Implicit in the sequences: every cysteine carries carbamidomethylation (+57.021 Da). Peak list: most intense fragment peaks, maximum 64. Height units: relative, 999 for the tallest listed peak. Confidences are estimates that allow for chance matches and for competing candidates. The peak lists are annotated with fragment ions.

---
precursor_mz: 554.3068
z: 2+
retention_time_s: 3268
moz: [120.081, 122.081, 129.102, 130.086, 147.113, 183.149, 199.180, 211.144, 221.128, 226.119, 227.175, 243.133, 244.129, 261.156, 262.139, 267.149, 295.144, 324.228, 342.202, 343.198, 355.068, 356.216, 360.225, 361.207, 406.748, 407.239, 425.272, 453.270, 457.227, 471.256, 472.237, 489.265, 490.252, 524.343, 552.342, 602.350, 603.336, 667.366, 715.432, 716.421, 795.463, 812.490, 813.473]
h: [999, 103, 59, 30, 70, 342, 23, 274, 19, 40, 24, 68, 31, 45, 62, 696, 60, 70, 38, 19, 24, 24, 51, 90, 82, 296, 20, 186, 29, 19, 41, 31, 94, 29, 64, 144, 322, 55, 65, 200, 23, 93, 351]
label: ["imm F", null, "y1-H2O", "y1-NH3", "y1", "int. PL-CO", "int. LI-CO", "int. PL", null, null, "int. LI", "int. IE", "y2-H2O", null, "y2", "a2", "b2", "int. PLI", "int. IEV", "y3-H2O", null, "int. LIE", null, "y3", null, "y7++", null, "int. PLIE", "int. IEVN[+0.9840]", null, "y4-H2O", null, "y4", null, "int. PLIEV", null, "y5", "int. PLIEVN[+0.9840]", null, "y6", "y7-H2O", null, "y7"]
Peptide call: FFPLIEVN[+0.9840]K
Match confidence: secure
Modifications: deamidation on N8
Chemical formula: C55H82N10O14
Intensity explained: 86%
Protein's organism: Homo sapiens
Neutral mass: 1106.599 Da
Residues whose order the peaks leave open: none

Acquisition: Sample from Homo sapiens. The proteins were cleaved with trypsin. Fragmentation was carried out by HCD.